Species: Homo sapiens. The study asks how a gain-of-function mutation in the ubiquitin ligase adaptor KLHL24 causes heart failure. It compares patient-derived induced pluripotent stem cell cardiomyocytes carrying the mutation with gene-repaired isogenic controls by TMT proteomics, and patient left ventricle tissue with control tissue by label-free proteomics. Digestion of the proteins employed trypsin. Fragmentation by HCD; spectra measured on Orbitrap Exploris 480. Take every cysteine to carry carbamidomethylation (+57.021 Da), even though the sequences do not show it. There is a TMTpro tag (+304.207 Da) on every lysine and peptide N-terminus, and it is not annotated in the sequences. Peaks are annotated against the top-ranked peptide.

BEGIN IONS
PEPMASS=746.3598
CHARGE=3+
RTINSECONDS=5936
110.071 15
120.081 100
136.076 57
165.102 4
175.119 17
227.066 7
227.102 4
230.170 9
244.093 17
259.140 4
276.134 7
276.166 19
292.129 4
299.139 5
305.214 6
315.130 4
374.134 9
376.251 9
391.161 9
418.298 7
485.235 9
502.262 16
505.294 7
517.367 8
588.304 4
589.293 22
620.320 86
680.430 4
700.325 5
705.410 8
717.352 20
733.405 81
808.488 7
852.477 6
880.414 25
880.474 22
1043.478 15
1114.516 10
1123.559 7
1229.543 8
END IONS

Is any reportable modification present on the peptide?
None to report.

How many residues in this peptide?
Residues: 16.

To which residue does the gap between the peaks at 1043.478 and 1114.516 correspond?
Subtraction gives 71.038, which matches the residue mass of alanine (A) (71.037).

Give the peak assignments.
175.119: y1 +R; 276.166: y2 +T; 502.262: y4 +PE; 589.293: y5 +S; 717.352: y6 +Q; 880.414: y7 +Y; 1043.478: y8 +Y; 1114.516: y9 +A; 1229.543: y10 +D; 376.251: b1 +A; 505.294: b2 +E; 620.320: b3 +D; 733.405: b4 +L; 880.474: b5 +F; 1123.559: b7 +QD; 259.140: y2-NH3; 485.235: y4-NH3; 700.325: y6-NH3; 705.410: a4; 852.477: a5; 227.102: internal PE; 244.093: internal QD; 276.134: internal FQ; 292.129: internal YQ; 315.130: internal QDA; 391.161: internal FQD; 120.081: imm(F); 136.076: imm(Y); 305.214: whole tag

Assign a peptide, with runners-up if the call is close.
AEDLFQDAYYQSPETR
Assignment confidence: 99%

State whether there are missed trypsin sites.
Count: 0.